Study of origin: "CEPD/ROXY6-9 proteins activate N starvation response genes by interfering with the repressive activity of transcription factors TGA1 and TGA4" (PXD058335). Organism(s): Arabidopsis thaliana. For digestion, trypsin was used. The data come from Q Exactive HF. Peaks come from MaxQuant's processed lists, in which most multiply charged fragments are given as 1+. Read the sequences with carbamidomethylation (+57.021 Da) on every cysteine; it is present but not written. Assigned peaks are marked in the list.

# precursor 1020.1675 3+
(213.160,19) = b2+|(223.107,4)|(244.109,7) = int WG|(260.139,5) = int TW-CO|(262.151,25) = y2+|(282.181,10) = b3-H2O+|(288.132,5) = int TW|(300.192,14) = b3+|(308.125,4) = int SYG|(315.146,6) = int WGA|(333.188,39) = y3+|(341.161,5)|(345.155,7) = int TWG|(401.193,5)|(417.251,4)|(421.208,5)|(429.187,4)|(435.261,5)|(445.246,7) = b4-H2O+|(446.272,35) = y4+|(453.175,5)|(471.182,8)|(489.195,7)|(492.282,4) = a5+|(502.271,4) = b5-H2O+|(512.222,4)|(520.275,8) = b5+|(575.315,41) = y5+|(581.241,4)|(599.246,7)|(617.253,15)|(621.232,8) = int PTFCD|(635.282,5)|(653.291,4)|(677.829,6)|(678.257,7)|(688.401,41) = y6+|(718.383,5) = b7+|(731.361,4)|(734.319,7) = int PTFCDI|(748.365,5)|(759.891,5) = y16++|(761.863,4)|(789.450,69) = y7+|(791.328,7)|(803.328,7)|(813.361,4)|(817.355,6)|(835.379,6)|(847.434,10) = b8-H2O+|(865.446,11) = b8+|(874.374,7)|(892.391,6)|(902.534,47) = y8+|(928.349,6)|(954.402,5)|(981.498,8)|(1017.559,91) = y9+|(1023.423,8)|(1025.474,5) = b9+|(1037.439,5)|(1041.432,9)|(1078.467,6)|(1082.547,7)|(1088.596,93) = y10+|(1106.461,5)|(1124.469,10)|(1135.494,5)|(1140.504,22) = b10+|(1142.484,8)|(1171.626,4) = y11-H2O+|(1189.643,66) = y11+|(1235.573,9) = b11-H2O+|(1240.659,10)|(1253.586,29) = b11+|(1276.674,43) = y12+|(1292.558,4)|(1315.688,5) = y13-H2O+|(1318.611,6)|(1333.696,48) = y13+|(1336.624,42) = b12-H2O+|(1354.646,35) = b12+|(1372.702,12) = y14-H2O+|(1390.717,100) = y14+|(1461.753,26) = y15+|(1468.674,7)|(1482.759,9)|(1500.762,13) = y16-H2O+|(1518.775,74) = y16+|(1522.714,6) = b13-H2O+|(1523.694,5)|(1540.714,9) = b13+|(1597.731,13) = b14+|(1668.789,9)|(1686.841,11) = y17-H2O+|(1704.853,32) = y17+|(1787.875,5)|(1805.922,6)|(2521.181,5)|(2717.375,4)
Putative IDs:
- LVSYGPTFCDITWGAGGSTADLTLEIASR: almost certain
Formula: C135H208N34O45S | Error: +1.7 ppm | Share of listed intensity explained: 80% | Backbone bonds with an ion: 24 of 28 | Taxon: Arabidopsis thaliana | Order not shown by the fragments: L1-V2, Y4-G5, P6-T7, S28-R29